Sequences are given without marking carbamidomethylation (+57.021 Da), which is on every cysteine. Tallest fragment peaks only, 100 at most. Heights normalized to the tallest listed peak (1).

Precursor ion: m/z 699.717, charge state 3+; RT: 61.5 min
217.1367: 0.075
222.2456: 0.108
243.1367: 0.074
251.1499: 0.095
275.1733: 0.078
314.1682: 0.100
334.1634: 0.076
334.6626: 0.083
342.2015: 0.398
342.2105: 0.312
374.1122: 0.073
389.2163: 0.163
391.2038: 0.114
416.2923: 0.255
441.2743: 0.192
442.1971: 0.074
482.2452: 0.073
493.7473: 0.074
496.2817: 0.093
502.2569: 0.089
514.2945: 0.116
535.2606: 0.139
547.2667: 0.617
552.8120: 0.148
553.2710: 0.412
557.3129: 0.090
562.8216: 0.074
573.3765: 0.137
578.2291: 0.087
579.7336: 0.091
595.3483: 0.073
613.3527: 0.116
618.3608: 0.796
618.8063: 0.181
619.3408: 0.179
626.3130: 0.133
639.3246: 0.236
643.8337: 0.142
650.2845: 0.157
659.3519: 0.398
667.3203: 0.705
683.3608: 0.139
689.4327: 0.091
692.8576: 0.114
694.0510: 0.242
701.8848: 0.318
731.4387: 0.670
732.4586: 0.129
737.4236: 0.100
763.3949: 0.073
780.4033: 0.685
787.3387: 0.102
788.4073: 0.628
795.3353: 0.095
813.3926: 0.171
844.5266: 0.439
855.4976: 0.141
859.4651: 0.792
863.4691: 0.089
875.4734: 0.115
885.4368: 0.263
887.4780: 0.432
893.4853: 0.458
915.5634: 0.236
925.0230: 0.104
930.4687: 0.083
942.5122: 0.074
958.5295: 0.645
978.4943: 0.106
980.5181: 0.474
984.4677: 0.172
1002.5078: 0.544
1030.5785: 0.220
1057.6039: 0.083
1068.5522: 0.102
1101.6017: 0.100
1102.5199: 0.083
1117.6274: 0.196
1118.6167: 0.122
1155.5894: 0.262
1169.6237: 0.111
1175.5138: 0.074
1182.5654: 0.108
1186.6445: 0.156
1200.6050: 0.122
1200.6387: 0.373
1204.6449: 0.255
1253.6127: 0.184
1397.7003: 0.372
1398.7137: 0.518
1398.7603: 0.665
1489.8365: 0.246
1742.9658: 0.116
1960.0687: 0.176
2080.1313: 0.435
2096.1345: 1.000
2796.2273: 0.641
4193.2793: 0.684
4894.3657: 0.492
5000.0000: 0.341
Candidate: HLSTNNLLSSDALISDLRK
Est. probability: 99%
Calculated monoisotopic mass: 2096.1226 Da; Explained intensity: 32%; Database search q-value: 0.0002; Measured neutral mass: 2096.129 Da
Matched peaks:
618.3608: y5
667.3203: b6
780.4033: b7
731.4387: y6
980.5181: b9
893.4853: b8
844.5266: y7
553.2710: b5
416.2923: y3
1204.6449: y11
694.0510: parent-NH3^3
639.3246: a6
915.5634: y8
1030.5785: y9
1117.6274: y10
1253.6127: b12
618.8063: b12-NH3^2
1960.0687: y18
650.2845: b6-NH3
1186.6445: y11-H2O
535.2606: b5-H2O
514.2945: y4-NH3
875.4734: b8-H2O
1182.5654: b11
251.1499: b2
334.1634: b6^2
482.2452: b9-NH3^2

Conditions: Source organism: Adineta vaga. Sample conditions: material: whole animal soluble protein extract. Digested with trypsin. These spectra were measured on timsTOF Pro.